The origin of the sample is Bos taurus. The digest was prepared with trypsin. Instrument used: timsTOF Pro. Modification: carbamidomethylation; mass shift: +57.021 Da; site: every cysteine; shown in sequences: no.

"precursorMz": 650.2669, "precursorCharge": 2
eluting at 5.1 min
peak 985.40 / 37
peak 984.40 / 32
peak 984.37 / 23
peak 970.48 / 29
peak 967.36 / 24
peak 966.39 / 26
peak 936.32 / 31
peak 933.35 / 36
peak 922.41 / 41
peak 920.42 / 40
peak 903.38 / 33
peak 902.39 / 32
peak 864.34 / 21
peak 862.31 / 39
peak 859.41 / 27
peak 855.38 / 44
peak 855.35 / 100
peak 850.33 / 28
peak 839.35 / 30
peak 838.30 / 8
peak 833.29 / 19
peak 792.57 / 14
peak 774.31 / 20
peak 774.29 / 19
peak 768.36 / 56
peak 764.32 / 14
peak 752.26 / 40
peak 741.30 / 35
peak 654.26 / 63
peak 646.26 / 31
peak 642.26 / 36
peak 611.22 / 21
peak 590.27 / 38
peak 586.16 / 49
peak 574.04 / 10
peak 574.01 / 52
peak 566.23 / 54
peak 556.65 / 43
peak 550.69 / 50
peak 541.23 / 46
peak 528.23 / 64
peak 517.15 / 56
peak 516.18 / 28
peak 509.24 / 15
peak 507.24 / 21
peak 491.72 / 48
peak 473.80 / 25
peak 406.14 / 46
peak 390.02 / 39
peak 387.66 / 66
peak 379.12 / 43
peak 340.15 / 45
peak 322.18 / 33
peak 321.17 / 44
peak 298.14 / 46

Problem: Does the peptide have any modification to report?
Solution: Yes. Mods: oxidation on M7.

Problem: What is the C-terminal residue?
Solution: Lysine [K].

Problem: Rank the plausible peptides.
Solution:
1) DSIENSM(+15.99)GESSK: very strong

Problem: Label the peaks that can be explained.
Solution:
ion	m/z
b3-H2O	298.14
y3	321.17
int NSM(+15.99)G	406.14
y5	507.24
b5-H2O	541.23
y6-CH4SO	590.27
b6	646.26
y6	654.26
y7	741.30
b8-NH3	833.29
y8-NH3	838.30
b8	850.33
y8	855.35
y9-H2O	966.39
y9-NH3	967.36
y9	984.40
y9 iso1	985.40

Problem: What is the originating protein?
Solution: Telomere-associated protein RIF1 (RIF1, E1BCK1), residues 1757 to 1768.

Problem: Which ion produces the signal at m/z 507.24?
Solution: You are looking at y5 at m/z 507.24, which corresponds to the last 5 residues (GESSK), charge 1+.

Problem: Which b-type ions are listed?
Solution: b6 and b8.